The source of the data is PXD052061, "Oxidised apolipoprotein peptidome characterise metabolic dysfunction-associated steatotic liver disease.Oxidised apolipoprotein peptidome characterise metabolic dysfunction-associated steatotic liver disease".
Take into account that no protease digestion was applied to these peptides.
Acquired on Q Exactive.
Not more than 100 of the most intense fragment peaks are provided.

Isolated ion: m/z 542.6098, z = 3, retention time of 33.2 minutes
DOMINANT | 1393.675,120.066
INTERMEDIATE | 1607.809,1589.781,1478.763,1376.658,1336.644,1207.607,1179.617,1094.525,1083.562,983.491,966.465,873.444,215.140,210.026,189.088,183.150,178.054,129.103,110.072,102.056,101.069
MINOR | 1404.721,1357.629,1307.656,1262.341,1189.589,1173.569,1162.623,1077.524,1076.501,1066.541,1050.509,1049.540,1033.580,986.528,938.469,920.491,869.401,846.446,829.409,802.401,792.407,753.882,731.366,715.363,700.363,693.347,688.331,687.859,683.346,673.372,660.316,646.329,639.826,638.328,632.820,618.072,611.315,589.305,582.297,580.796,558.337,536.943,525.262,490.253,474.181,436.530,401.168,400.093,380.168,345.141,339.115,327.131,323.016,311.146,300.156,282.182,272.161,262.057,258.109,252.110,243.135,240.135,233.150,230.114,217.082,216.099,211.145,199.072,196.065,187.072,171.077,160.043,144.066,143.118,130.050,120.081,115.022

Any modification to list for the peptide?
Negative.

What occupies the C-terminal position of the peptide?
Threonine, written T.

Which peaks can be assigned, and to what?
120.066 → y1 +T
233.150 → y2 +L
217.082 → b2 +DT
345.141 → b3 +Q
474.181 → b4 +E
715.363 → b6 +KL
829.409 → b7 +N
966.465 → b8 +H
1094.525 → b9 +Q
1207.607 → b10 +L
1336.644 → b11 +E
1393.675 → b12 +G
753.882 → b13²⁺ +L
102.056 → y1-H2O
215.140 → y2-H2O
272.161 → y3-H2O
199.072 → b2-H2O
327.131 → b3-H2O
1189.589 → b10-H2O
660.316 → b11-NH3²⁺
1376.658 → b12-NH3
688.331 → b12-H2O²⁺
189.088 → a2
938.469 → a8
1179.617 → a10
187.072 → int. EG
230.114 → int. TQ
243.135 → int. LE
252.110 → int. NH
258.109 → int. QE
300.156 → int. LEG
380.168 → int. NHQ
110.072 → immonium H

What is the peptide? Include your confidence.
DTQEKLNHQLEGLT (confidence 99%)